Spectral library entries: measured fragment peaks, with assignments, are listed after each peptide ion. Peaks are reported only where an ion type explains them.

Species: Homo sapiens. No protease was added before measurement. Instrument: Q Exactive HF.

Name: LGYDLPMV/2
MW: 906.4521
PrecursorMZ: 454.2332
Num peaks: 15
70.066 100 P immonium
72.081 73 V immonium
86.097 45 L/I immonium
104.053 36 M immonium
118.086 49 y1
136.076 12 Y immonium
153.102 6 b2-18
201.105 13 internal PM-28
229.100 13 internal PM
249.126 8 y2
336.119 16 internal GYD
346.178 11 y3
449.202 17 b4
534.291 9 a5
562.285 6 b5
Match confidence: 95%